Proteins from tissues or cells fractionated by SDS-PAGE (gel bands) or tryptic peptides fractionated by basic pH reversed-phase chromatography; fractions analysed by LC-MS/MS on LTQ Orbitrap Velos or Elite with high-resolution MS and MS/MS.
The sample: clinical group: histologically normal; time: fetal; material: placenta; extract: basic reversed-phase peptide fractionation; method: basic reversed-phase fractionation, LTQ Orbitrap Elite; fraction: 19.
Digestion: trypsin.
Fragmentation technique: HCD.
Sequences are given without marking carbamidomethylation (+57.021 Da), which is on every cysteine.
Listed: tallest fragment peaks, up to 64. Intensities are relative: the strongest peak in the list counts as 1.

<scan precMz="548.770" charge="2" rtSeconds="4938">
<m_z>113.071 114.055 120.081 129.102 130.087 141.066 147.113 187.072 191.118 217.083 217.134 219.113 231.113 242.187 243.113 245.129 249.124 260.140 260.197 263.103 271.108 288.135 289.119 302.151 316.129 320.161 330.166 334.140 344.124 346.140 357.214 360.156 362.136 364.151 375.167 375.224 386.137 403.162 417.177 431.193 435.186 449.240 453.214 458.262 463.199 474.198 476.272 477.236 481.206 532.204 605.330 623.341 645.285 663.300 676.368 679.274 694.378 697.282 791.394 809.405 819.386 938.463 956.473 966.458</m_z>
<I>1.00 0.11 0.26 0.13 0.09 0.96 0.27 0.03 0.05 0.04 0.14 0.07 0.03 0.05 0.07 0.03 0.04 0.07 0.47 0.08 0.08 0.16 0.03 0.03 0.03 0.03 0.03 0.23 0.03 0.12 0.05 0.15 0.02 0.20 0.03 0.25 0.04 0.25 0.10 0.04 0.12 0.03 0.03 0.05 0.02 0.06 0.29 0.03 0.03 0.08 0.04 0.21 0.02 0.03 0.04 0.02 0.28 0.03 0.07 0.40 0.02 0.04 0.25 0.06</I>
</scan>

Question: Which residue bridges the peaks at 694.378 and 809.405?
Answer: The observed gap, 115.027, agrees with the residue mass of aspartate (D), 115.027.

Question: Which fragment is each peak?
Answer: a1 (113.071), imm(F) (120.081), y1-H2O (129.102), y1-NH3 (130.087), b1 (141.066), y1 (147.113), internal-DA (187.072), internal-AF-CO (191.118), internal-TD (217.083), internal-AF (219.113), internal-FT-H2O (231.113), y2-H2O (242.187), internal-FT (249.124), a2 (260.140), y2 (260.197), internal-FD (263.103), b2 (288.135), internal-AFT-H2O (302.151), internal-AFT (320.161), internal-TDL (330.166), internal-FDA (334.140), internal-FTD-H2O (346.140), y3-H2O (357.214), internal-FTD (364.151), a3 (375.167), y3 (375.224), b3 (403.162), internal-DAFT (435.186), y4-H2O (458.262), b4 (474.198), y4 (476.272), internal-FTDL (477.236), internal-FDAF (481.206), y5-H2O (605.330), y5 (623.341), y6-H2O (676.368), y6 (694.378), y7-H2O (791.394), y7 (809.405), y8-H2O (938.463), y8 (956.473)

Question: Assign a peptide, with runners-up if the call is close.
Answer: [Carbamyl]-PFDAFTDLK (confidence 0.99)

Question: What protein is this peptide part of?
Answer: Vitronectin (VTN, P04004), residues 160 to 168.

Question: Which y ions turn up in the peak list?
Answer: y1, y2, y3, y4, y5, y6, y7 and y8.